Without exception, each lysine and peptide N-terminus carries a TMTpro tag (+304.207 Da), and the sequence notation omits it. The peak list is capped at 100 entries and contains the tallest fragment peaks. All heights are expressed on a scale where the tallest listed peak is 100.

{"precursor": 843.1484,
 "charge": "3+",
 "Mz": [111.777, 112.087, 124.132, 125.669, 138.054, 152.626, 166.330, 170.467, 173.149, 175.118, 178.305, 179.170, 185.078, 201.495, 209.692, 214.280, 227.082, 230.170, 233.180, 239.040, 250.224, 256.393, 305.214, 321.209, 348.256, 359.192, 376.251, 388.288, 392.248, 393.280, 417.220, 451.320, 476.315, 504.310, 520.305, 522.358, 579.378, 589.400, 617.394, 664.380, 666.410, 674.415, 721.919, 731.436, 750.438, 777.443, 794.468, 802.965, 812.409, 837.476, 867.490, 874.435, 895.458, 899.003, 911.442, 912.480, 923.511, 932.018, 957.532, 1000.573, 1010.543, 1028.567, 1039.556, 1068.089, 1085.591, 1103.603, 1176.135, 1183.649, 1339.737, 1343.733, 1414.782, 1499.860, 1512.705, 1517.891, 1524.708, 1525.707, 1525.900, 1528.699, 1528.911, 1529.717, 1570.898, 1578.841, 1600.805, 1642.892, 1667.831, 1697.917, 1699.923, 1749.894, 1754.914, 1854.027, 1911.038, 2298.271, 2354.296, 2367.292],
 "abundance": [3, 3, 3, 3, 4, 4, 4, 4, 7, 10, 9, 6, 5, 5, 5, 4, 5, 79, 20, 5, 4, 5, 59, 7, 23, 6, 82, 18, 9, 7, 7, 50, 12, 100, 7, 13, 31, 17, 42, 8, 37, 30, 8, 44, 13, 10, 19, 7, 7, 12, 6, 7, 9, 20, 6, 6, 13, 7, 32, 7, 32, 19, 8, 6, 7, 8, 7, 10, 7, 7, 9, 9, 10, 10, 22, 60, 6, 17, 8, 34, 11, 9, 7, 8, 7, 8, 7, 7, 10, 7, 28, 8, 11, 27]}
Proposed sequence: AQIGGPEAGKSEQSGAK, probability 99%
Mods: only the fixed ones
Precursor mass error: +0.4 ppm
Intensity explained: 56%
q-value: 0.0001
Neutral mass: 2526.423 Da
Residues the ladder does not order: P6-E7
Peak annotations:
451.320: y1
522.358: y2
579.378: y3
666.410: y4
794.468: y5
923.511: y6
1010.543: y7
721.919: y8^2+
1499.860: y9
750.438: y9^2+
1570.898: y10
899.003: y12^2+
1854.027: y13
1911.038: y14
376.251: b1
504.310: b2
617.394: b3
674.415: b4
731.436: b5
957.532: b7
1028.567: b8
1085.591: b9
1517.891: b10
802.965: b11^2+
867.490: b12^2+
777.443: y5-NH3
1068.089: y16-NH3^2+
348.256: a1
476.315: a2
589.400: a3
1000.573: a8
837.476: precursor-NH3^3+
305.214: intact tag

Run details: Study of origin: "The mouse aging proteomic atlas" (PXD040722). The sample material stems from Mus musculus. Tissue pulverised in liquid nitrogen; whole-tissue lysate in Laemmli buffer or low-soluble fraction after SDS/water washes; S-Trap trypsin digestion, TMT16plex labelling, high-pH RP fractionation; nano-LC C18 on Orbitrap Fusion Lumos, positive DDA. Sample conditions: strain: C57BL/6J; genotype: wild type; mixed in run: ages 6, 15, 24 and 30 months. Peptides were generated by digestion with trypsin. Note that the instrument was Orbitrap Fusion Lumos.